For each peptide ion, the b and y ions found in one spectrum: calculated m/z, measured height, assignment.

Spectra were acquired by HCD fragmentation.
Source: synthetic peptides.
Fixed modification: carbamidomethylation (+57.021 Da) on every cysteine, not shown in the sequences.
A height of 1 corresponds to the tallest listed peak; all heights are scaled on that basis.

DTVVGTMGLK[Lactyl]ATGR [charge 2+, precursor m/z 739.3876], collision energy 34
1063.5564:1.00 <y10>
532.2819:0.44 <y10++>
175.1190:0.23 <y1>
774.4468:0.11 <y7>
1162.6249:0.09 <y11>
604.3413:0.08 <y5>
905.4873:0.05 <y8>
316.1503:0.05 <b3>
217.0819:0.05 <b2>
1006.5350:0.03 <y9>
404.2252:0.03 <y4>
537.7786:0.02 <b10++>
581.8161:0.02 <y11++>
232.1404:0.01 <y2>
333.1881:0.01 <y3>
717.4254:0.01 <y6>
415.2187:0.01 <b4>

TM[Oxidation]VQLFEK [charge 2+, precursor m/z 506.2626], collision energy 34
763.4349:1.00 <y6>
249.0903:0.48 <b2>
147.1128:0.44 <y1>
423.2238:0.43 <y3>
536.3079:0.38 <y4>
664.3665:0.32 <y5>
276.1554:0.31 <y2>
348.1588:0.07 <b3>
910.4703:0.07 <y7>
476.2173:0.05 <b4>
589.3014:0.04 <b5>

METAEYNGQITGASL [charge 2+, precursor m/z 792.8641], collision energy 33
219.1339:1.00 <y2>
261.0904:0.45 <b2>
562.2177:0.23 <b5>
362.1380:0.23 <b3>
132.1019:0.19 <y1>
1024.4041:0.17 <b9>
448.2402:0.16 <y5>
433.1751:0.12 <b4>
725.2811:0.08 <b6>
347.1925:0.07 <y4>
896.3455:0.07 <b8>
290.1711:0.06 <y3>

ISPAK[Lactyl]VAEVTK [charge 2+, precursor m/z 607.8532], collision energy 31
507.7951:1.00 <y9++>
147.1128:0.38 <y1>
201.1234:0.36 <b2>
1014.5830:0.17 <y9>
551.3112:0.17 <y10++>
248.1605:0.14 <y2>
917.5302:0.13 <y8>
646.3770:0.13 <y6>
369.2133:0.12 <b4>
846.4931:0.12 <y7>
370.2211:0.11 <b7++>
547.3086:0.10 <y5>
347.2289:0.08 <y3>
274.1579:0.04 <y5++>
476.2715:0.04 <y4>
459.2687:0.04 <y8++>
298.1761:0.01 <b3>
1101.6150:0.01 <y10>
569.3293:0.01 <b5>